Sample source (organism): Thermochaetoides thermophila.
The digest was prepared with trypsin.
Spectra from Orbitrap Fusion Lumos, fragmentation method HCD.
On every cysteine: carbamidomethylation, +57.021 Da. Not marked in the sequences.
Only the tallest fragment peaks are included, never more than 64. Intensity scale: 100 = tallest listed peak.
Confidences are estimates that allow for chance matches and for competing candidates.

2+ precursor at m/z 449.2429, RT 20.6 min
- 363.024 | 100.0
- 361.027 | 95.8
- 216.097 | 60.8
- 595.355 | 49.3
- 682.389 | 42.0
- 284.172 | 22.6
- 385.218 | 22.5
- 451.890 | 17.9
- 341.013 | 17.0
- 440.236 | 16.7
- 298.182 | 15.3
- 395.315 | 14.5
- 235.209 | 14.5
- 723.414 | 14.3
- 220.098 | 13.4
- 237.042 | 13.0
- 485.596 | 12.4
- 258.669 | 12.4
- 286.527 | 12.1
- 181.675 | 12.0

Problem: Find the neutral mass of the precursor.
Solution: 896.471 Da, found by subtracting 1.00728 from the m/z and multiplying the difference by 2.

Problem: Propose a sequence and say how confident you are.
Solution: TNSPLTHK (99%)

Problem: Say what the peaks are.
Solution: b(2) (216.097), y(2) (284.172), y(5)++ (298.182), y(3) (385.218), precursor-H2O++ (440.236), y(5) (595.355), y(6) (682.389)

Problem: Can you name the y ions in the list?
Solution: y2, y3, y5 and y6.

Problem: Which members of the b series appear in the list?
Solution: b2.

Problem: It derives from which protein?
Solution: NADH-ubiquinone oxidoreductase 78 kDa subunit, mitochondrial (CTHT_0005960, G0RYA1, Chaetomium thermophilum), residues 114 to 121.